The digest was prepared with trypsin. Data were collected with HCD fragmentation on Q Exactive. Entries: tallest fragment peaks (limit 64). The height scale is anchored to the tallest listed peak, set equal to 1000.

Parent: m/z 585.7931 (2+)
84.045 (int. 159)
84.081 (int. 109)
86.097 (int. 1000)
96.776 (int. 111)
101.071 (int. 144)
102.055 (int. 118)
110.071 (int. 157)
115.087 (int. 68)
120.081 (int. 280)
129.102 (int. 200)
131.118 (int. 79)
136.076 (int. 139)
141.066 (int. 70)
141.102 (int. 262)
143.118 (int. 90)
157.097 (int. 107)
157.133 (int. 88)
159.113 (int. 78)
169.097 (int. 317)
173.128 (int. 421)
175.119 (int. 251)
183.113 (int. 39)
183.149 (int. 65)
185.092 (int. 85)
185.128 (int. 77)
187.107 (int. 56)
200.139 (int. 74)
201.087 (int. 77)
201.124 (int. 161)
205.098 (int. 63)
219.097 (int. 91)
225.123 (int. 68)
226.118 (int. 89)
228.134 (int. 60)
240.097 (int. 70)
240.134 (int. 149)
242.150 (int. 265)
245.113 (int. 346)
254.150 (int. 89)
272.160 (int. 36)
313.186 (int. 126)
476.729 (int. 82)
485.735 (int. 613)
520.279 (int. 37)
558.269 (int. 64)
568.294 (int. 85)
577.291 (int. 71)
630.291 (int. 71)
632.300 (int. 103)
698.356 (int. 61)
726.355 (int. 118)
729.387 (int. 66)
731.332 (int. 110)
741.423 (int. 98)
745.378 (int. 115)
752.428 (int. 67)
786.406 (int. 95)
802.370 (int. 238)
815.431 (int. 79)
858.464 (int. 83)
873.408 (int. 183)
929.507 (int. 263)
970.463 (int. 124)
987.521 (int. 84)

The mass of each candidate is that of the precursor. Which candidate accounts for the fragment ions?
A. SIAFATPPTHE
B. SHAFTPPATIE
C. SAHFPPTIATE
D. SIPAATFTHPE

Answer D: SIPAATFTHPE. Matched b and y ions stand at 4 for A, 0 for B, 0 for C and 8 for D.

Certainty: very strong
Peak identities: 86.097 -> immonium L/I, 485.735 -> y9++, 173.128 -> a2, 245.113 -> y2, 169.097 -> int. PA, 120.081 -> immonium F, 141.102 -> int. PA-CO, 802.370 -> y7, 873.408 -> y8, 201.124 -> b2, 84.045 -> immonium E-H2O, 110.071 -> immonium H, 240.134 -> int. PAA, 970.463 -> y9, 102.055 -> immonium E, 731.332 -> y6, 476.729 -> y9-H2O++, 630.291 -> y5, 183.113 -> b2-H2O